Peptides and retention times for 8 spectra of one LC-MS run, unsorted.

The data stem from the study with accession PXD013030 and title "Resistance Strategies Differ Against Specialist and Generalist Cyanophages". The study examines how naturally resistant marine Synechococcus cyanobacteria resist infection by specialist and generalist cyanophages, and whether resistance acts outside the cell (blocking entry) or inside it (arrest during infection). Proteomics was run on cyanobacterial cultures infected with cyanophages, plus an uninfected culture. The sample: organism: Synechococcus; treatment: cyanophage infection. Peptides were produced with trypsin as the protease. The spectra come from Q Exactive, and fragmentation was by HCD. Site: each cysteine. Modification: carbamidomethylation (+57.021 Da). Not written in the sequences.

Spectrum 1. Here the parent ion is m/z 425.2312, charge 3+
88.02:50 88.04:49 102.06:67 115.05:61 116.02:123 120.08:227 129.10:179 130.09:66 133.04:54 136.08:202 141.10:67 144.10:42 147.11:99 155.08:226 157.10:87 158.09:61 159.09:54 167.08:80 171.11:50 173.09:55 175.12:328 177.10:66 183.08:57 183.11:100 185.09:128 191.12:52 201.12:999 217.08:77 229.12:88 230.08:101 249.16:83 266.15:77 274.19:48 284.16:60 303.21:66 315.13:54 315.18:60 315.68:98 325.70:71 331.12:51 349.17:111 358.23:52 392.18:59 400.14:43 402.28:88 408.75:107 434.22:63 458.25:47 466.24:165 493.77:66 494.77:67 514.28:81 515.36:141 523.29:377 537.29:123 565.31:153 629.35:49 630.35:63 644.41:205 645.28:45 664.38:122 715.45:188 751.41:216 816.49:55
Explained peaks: 88.04 is a1, 102.06 is imm(E), 115.05 is int GG, 155.08 is int TA-H2O, 158.09 is y1-NH3, 171.11 is int LG, 173.09 is int TA, 175.12 is y1, 201.12 is a2, 217.08 is int DT, 229.12 is b2, 230.08 is int GGD, 303.21 is y2, 331.12 is int GGDT, 358.23 is y6(2+), 402.28 is y3, 408.75 is y7(2+), 494.77 is y9(2+), 514.28 is y10-H2O(2+), 515.36 is y4, 523.29 is y10(2+), 644.41 is y5, 715.45 is y6, 816.49 is y7
Peptide candidates: {"DLGGDTAELVKR": 0.99}
RT (min): 113.4

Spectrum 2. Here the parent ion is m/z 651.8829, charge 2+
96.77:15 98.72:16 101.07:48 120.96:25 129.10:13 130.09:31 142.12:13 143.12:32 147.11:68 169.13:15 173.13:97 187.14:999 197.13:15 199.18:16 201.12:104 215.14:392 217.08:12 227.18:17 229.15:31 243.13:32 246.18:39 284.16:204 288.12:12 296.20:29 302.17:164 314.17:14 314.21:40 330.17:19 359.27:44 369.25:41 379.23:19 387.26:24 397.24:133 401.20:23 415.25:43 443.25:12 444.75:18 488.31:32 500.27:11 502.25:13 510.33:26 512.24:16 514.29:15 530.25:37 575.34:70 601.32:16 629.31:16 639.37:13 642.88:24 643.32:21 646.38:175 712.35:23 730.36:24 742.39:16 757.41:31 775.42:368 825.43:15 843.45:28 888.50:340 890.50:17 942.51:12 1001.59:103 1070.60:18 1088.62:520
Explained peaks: 129.10 is y1-H2O, 130.09 is y1-NH3, 147.11 is y1, 173.13 is int LS-CO, 187.14 is a2, 197.13 is b2-H2O, 199.18 is int LL-CO, 201.12 is int LS, 215.14 is b2, 217.08 is int SE, 227.18 is int LL, 229.15 is y2-NH3, 243.13 is int LE, 246.18 is y2, 284.16 is b3-H2O, 288.12 is int EAS, 296.20 is int LSL-H2O, 302.17 is b3, 314.17 is int LEA, 314.21 is int LSL, 330.17 is int SEL, 359.27 is y3, 387.26 is a4, 397.24 is b4-H2O, 401.20 is int LEAS, 415.25 is b4, 443.25 is int SLLE, 444.75 is y8(2+), 488.31 is y4, 510.33 is b5-H2O, 575.34 is y5, 639.37 is b6-H2O, 642.88 is p-H2O(2+), 646.38 is y6, 757.41 is y7-H2O, 775.42 is y7, 888.50 is y8, 1001.59 is y9, 1070.60 is y10-H2O, 1088.62 is y10
Peptide candidates: {"TLSLLEASELVK": 0.99}
RT (min): 190.1

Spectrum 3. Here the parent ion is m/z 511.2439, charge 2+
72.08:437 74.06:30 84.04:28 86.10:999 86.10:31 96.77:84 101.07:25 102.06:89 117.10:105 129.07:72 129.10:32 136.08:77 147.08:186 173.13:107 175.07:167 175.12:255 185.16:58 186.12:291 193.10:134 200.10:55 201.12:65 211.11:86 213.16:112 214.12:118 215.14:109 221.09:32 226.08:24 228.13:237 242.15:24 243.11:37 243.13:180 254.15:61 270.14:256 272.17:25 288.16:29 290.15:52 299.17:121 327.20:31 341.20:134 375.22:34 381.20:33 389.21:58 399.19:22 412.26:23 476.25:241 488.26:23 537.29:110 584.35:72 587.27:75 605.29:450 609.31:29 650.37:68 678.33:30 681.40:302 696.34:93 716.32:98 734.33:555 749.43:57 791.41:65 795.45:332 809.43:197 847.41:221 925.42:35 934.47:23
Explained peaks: 72.08 is imm(V), 84.04 is imm(E-H2O), 86.10 is imm(L/I), 102.06 is imm(E), 147.08 is a2, 173.13 is int SL-CO, 175.07 is b2, 175.12 is y1, 201.12 is int SL, 215.14 is int LE-CO, 243.13 is int LE, 270.14 is b3-H2O, 288.16 is b3, 290.15 is y2, 389.21 is y3, 476.25 is y4, 587.27 is y5-H2O, 605.29 is y5, 716.32 is y6-H2O, 734.33 is y6, 847.41 is y7
Peptide candidates: {"SSLEESVDR": 0.99}
RT (min): 78.5

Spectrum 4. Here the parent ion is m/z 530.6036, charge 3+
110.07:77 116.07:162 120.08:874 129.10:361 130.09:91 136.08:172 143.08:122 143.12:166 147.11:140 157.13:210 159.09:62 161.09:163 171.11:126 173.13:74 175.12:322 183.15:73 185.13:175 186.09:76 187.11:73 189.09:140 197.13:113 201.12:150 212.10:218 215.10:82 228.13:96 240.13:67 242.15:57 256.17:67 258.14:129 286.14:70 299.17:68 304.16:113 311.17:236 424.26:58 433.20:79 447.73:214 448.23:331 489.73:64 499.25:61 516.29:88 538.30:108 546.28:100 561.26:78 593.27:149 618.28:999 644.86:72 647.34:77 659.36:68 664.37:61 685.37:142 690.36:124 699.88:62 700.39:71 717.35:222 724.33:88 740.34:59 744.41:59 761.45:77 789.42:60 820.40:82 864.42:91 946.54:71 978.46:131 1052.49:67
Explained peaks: 120.08 is imm(F), 161.09 is a2, 175.12 is y1, 189.09 is b2, 258.14 is a3, 286.14 is b3, 304.16 is y2, 311.17 is int PNV, 433.20 is y3, 489.73 is y8(2+), 499.25 is b5, 538.30 is int PNVIN, 546.28 is y9(2+), 561.26 is y4, 618.28 is y5, 685.37 is int PNVINF, 717.35 is y6, 864.42 is y7, 978.46 is y8
Peptide candidates: {"STPNVINFVGQEER": 0.99}
RT (min): 159.1

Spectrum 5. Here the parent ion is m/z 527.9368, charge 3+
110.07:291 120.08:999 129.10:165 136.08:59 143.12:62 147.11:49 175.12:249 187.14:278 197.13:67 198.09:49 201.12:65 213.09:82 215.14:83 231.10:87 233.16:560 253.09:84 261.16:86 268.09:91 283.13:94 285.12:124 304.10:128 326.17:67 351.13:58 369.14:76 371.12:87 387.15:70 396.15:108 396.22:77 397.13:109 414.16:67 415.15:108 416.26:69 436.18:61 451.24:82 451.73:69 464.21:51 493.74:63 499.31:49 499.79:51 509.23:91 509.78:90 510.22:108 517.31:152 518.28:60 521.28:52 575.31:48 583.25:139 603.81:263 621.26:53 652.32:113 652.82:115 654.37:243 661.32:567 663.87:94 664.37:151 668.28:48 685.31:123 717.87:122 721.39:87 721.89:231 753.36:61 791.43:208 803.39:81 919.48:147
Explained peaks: 110.07 is imm(H), 120.08 is imm(F), 175.12 is y1, 233.16 is a2, 261.16 is b2, 304.10 is int DGM, 396.22 is y7(2+), 416.26 is y4, 451.24 is y8-H2O(2+), 451.73 is y8-NH3(2+), 509.78 is y9(2+), 517.31 is y5, 575.31 is y10(2+), 603.81 is y11(2+), 652.32 is y12-H2O(2+), 652.82 is y12-NH3(2+), 654.37 is y6, 661.32 is y12(2+), 717.87 is y13(2+), 791.43 is y7, 919.48 is y8
Peptide candidates: {"FIDGMVQHHTGALR": 0.99}
RT (min): 115.1

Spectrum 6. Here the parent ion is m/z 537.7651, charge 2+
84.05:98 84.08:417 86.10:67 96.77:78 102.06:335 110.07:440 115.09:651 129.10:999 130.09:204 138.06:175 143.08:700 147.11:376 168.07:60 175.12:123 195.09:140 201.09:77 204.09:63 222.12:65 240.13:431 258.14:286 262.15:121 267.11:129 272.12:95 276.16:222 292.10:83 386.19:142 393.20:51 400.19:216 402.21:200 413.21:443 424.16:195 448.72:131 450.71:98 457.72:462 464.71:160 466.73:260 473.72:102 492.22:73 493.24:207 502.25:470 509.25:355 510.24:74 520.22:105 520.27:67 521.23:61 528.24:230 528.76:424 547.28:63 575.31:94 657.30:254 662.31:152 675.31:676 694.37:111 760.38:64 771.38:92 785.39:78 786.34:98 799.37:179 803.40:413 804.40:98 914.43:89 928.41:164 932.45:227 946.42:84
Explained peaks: 84.05 is imm(E-H2O), 84.08 is imm(K-NH3), 102.06 is imm(E), 110.07 is imm(H), 115.09 is a2, 129.10 is y1-H2O, 130.09 is y1-NH3, 143.08 is b2, 147.11 is y1, 201.09 is int AE, 258.14 is y2-H2O, 267.11 is int HE, 272.12 is b3, 276.16 is y2, 393.20 is y6-H2O(2+), 400.19 is b7(2+), 402.21 is y6(2+), 413.21 is y3, 457.72 is y7-H2O(2+), 464.71 is b8(2+), 466.73 is y7(2+), 493.24 is y8-H2O(2+), 502.25 is y8(2+), 528.24 is y4, 528.76 is p-H2O(2+), 547.28 is b5, 657.30 is y5-H2O, 662.31 is b6, 675.31 is y5, 771.38 is a7, 785.39 is y6-H2O, 799.37 is b7, 803.40 is y6, 914.43 is y7-H2O, 928.41 is b8, 932.45 is y7
Peptide candidates: {"AAEKFDHEK": 0.99}
RT (min): 47.4

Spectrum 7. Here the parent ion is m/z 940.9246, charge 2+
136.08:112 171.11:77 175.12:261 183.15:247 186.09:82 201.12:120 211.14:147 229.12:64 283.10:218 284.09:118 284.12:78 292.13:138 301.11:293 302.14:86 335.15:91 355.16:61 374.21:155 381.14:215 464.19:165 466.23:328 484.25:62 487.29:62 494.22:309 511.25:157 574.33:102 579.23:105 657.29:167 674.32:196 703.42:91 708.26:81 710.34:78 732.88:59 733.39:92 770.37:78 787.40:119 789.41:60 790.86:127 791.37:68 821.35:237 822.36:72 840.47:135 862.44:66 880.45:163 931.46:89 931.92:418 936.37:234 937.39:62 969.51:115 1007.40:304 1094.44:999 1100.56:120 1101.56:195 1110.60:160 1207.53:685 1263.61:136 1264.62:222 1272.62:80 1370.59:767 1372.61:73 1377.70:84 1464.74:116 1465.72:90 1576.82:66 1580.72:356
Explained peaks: 136.08 is imm(Y), 175.12 is y1, 183.15 is int PL-CO, 186.09 is b2, 201.12 is int LS, 211.14 is int PL, 229.12 is int DL, 283.10 is b3-H2O, 284.09 is b3-NH3, 301.11 is b3, 335.15 is y2, 374.21 is int PLY, 381.14 is b4-NH3, 464.19 is y3, 487.29 is int PLYL, 494.22 is b5-NH3, 511.25 is b5, 579.23 is y4, 657.29 is b6-NH3, 674.32 is b6, 708.26 is y5, 770.37 is b7-NH3, 787.40 is b7, 790.86 is y13(2+), 821.35 is y6, 931.92 is p-H2O(2+), 936.37 is y7, 1007.40 is y8, 1094.44 is y9, 1207.53 is y10, 1370.59 is y11, 1580.72 is y13
Peptide candidates: {"QGDPLYLSADLEDECR": 0.99}
RT (min): 163.0

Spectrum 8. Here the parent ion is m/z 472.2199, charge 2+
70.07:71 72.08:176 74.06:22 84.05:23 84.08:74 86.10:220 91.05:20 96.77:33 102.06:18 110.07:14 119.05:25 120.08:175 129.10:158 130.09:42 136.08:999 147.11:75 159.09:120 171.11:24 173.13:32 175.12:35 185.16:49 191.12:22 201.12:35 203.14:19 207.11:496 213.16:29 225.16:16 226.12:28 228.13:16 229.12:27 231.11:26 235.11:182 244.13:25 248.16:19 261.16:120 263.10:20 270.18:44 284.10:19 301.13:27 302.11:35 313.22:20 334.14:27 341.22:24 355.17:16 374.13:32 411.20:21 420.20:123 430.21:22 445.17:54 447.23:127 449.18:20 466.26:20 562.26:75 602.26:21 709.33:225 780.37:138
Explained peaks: 84.08 is imm(K-NH3), 120.08 is imm(F), 129.10 is y1-H2O, 130.09 is y1-NH3, 136.08 is imm(Y), 147.11 is y1, 159.09 is imm(W), 207.11 is a2, 235.11 is b2, 244.13 is y2-NH3, 261.16 is y2, 263.10 is int FD, 301.13 is int WN, 302.11 is int DW, 334.14 is int AFD, 355.17 is y5(2+), 430.21 is y3-NH3, 447.23 is y3, 449.18 is int FDW, 562.26 is y4, 709.33 is y5, 780.37 is y6
Peptide candidates: {"YAFDWNK": 0.99}
RT (min): 139.6